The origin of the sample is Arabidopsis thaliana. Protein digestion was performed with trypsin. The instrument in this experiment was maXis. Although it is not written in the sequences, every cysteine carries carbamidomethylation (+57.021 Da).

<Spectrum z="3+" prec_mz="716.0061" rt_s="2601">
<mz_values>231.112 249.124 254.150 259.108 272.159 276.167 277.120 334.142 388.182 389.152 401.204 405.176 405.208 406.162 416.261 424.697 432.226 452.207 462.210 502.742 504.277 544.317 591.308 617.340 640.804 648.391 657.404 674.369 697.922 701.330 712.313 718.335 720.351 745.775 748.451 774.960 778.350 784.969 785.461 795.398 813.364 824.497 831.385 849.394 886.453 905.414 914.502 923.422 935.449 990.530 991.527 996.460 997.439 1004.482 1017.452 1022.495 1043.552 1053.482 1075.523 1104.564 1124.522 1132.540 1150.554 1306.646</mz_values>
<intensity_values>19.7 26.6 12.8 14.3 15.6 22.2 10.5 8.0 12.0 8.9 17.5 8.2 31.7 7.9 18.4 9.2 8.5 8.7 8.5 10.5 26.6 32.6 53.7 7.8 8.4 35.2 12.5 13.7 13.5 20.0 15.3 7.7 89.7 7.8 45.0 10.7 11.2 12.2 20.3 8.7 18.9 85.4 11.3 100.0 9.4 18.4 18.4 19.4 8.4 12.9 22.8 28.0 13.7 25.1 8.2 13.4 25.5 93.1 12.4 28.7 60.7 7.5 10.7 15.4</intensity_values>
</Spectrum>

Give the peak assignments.
276.167 (y2), 405.208 (y3), 504.277 (y4), 591.308 (y5), 720.351 (y6), 849.394 (y7), 996.460 (y8), 1053.482 (y9), 1124.522 (y10), 640.804 (y12++), 935.449 (y17++), 277.120 (b2), 406.162 (b3), 923.422 (b8), 462.210 (b8++), 1022.495 (b9), 1150.554 (b11), 778.350 (b14++), 388.182 (y3-NH3), 831.385 (y7-H2O), 259.108 (b2-H2O), 701.330 (b6-H2O), 424.697 (b7-H2O++), 905.414 (b8-H2O), 1004.482 (b9-H2O), 502.742 (b9-H2O++), 1075.523 (b10-H2O), 1132.540 (b11-H2O), 813.364 (b15-NH3++), 249.124 (a2), 334.142 (int. FEG), 405.176 (int. AGFE), 432.226 (int. QFGV)

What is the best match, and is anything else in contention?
{"EFEGKQFGVAGFEESVETR": "99%"}